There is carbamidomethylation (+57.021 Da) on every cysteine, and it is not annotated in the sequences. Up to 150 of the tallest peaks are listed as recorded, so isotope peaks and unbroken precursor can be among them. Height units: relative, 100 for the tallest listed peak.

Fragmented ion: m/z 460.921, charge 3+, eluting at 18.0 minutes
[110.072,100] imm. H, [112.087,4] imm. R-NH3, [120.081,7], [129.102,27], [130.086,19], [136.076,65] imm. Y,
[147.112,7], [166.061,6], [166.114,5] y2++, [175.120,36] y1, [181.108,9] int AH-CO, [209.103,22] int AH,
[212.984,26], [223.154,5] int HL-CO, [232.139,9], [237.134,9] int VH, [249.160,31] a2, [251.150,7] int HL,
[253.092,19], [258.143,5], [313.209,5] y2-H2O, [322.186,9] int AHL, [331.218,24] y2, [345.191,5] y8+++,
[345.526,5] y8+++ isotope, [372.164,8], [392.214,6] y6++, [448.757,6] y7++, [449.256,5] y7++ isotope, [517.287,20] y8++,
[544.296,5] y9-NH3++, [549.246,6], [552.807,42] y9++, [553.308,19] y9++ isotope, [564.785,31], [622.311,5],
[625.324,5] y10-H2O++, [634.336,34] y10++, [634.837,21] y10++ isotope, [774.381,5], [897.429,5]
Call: IYAHLVHTDRR [0.99]
Molecular formula: C61H97N21O16
Backbone bonds with an ion: 7 of 10
Protein: Amine oxidase (DPMN_110670, A0A9D4QP63)
Precursor neutral mass: 1379.741 Da
Stretches of unproven order: V6-D9

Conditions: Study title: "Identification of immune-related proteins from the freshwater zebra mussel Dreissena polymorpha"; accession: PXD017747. Taxonomy: Dreissena polymorpha. Digestion of the proteins employed trypsin. Mass spectrometer: Q Exactive HF.